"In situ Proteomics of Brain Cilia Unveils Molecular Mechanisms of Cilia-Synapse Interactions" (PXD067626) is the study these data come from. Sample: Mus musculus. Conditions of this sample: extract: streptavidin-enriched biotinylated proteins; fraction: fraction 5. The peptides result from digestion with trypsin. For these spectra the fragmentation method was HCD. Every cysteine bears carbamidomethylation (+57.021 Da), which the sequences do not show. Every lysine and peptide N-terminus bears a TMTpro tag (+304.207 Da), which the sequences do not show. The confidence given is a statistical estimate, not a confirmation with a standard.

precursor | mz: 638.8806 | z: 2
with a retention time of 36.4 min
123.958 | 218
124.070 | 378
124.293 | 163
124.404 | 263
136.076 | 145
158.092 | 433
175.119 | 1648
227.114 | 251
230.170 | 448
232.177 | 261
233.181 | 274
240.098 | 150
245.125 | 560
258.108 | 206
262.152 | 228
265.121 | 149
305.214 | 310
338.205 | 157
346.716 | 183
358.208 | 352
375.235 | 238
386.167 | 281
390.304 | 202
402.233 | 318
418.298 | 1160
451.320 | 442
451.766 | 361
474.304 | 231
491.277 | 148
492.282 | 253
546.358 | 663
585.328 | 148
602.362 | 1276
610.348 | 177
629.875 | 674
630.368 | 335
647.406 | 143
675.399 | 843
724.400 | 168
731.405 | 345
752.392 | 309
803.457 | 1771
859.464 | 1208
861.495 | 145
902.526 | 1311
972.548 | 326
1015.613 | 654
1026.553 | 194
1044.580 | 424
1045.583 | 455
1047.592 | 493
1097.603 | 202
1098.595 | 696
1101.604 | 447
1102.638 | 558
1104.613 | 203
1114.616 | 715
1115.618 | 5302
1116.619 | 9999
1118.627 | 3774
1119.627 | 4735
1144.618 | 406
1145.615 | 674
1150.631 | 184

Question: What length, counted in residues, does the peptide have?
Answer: It has 8 residues.

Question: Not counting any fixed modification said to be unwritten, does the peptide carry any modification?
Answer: No.

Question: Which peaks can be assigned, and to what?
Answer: y1 +R at 175.119 | y2 +S at 262.152 | y3 +L at 375.235 | y4 +V at 474.304 | y5 +Q at 602.362 | y6 +E at 731.405 | y7 +Q at 859.464 | b1 +L at 418.298 | b2 +Q at 546.358 | b3 +E at 675.399 | b4 +Q at 803.457 | b5 +V at 902.526 | b6 +L at 1015.613 | b7 +S at 1102.638 | y1-NH3 at 158.092 | y2-NH3 at 245.125 | y3-NH3 at 358.208 | a1 at 390.304 | a3 at 647.406 | parent-H2O²⁺ at 629.875 | parent-NH3²⁺ at 630.368 | internal QEQ at 386.167 | intact tag at 305.214

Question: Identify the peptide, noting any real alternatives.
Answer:
1) LQEQVLSR (confidence 99%)

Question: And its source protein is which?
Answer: Large ribosomal subunit protein bL28m (Mrpl28, Q9D1B9), residues 238 to 245.